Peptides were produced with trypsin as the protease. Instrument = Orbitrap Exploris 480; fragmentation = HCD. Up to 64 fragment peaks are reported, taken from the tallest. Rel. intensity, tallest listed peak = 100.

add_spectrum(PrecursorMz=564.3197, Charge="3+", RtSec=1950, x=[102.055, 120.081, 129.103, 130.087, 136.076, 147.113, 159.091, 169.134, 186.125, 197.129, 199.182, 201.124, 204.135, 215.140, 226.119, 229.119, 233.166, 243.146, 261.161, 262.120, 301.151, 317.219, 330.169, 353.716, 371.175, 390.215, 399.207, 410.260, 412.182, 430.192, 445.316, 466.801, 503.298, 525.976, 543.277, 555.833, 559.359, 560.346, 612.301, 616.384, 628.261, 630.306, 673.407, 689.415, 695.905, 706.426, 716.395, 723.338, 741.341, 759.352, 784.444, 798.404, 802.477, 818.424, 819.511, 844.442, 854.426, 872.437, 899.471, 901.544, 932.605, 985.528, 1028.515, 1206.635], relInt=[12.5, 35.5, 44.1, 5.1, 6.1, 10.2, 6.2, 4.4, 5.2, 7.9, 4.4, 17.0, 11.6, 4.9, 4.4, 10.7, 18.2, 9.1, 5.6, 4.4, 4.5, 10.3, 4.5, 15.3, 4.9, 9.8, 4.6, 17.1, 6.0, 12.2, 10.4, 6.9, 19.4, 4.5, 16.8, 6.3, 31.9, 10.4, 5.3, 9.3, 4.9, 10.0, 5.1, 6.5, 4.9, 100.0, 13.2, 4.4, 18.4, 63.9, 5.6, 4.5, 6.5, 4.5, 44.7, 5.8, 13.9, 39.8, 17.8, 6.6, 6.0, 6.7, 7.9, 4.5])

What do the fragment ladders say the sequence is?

The precursor ion at m/z 564.3197 carries charge 3+, so its neutral mass is 1689.937 Da.

y series, reading in from the C-terminus, initial value water plus a proton (19.018):
y1 147.113: +128.095 = K
y2 204.135: +57.022 = G
y3 317.219: +113.084 = L/I
y4 445.316: +128.097 = K
y5 559.359: +114.043 = N
y6 706.426: +147.067 = F
y7 819.511: +113.085 = L/I
y8 932.605: +113.094 = L/I
The gap from the last y ion to the whole peptide (MH+) is 758.34, which corresponds to unidentified residues

b series, reading in from the N-terminus, initial value a proton (1.007):
b? 301.151: +300.144 = unidentified residues
b? 430.192: +129.041 = E
b? 543.277: +113.085 = L/I
b? 630.306: +87.029 = S
b? 759.352: +129.046 = E
b? 872.437: +113.085 = L/I
b? 985.528: +113.091 = L/I

So far the sequence reads [gap 300.144]ELSELLFNKLGK, with masses in place of the unread parts. L stands for leucine or isoleucine, which have the same mass.

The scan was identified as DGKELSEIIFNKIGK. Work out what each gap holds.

The gap of 300.144 is DGK, calculated 300.143.
The peptide's calculated mass is 1689.930 Da.

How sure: 99%
Peak identities: immonium E = 102.055 | immonium F = 120.081 | y1-H2O = 129.103 | y1-NH3 = 130.087 | y1 = 147.113 | y2-H2O = 186.125 | internal LS = 201.124 | y2 = 204.135 | internal IF-CO = 233.166 | internal NK = 243.146 | internal IF = 261.161 | internal FN = 262.120 | b3 = 301.151 | y3 = 317.219 | internal ELS = 330.169 | y6^2+ = 353.716 | b7-H2O^2+ = 371.175 | internal FNK = 390.215 | y7^2+ = 410.260 | b4-H2O = 412.182 | b4 = 430.192 | y4 = 445.316 | y8^2+ = 466.801 | internal IFNK = 503.298 | y14^3+ = 525.976 | b5 = 543.277 | y5 = 559.359 | b6-H2O = 612.301 | b6 = 630.306 | y12^2+ = 695.905 | y6 = 706.426 | b7-H2O = 741.341 | b7 = 759.352 | y7-NH3 = 802.477 | y7 = 819.511 | a8 = 844.442 | b8-H2O = 854.426 | b8 = 872.437 | y8 = 932.605 | b9 = 985.528